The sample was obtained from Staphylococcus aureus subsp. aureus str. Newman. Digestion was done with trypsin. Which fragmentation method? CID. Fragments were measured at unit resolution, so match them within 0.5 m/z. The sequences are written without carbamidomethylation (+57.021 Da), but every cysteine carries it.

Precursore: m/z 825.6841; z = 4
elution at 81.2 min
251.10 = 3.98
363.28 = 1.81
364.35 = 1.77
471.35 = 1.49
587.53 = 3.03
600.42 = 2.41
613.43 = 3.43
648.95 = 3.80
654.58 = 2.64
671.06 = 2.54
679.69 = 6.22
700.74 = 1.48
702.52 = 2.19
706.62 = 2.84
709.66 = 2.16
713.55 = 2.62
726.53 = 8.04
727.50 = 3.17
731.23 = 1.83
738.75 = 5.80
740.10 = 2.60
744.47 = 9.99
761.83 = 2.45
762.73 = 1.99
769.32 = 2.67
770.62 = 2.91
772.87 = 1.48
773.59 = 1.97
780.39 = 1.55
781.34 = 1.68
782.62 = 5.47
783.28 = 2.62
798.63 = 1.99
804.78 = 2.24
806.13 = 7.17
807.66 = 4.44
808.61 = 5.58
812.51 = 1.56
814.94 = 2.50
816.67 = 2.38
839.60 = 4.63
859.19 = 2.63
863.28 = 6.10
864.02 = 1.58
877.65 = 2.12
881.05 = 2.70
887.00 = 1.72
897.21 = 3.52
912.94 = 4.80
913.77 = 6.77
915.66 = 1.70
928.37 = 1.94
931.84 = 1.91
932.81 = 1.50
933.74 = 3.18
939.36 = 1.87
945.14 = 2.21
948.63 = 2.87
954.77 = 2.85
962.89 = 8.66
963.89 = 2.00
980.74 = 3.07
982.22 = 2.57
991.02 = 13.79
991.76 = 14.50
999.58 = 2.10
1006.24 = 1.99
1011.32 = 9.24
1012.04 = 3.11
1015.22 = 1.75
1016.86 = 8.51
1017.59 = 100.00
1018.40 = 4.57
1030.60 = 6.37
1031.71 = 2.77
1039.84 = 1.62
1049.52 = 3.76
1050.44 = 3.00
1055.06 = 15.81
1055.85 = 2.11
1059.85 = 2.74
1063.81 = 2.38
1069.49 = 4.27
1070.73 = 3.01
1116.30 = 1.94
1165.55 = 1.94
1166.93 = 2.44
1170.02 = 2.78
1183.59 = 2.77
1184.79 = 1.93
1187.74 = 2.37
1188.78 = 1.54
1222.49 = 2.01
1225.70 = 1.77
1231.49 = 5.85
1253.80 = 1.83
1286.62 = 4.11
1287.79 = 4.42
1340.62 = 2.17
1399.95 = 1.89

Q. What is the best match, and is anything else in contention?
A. HIYAQIIDDNK[Label:13C(6)15N(2)]GVTLAQASSK[Label:13C(6)15N(2)]DSDIATTATK[Label:13C(6)15N(2)]
Assignment confidence: 0.99
Close rivals: none in contention

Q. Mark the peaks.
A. y6 (600.42), y7 (713.55), y10 (1030.60), y13 (1340.62), y15^2 (770.62), y16^2 (806.13), y19^2 (962.89), y20^2 (991.02), y22^3 (744.47), y25^2 (1287.79), y29^3 (1017.59), y30^3 (1055.06), b2 (251.10), b5 (613.43), b6 (726.53), b7 (839.60), b9 (1069.49), b10 (1183.59), b16^2 (881.05), b17^2 (945.14), b18^2 (980.74), y29-H2O^3 (1011.32), b6 13C (727.50), y10 13C (1031.71)

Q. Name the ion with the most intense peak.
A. At m/z 1017.59 the ion is y29^3, which denotes the last 29 residues (YAQIIDDNKGVTLAQASSKDSDIATTATK), charge 3+.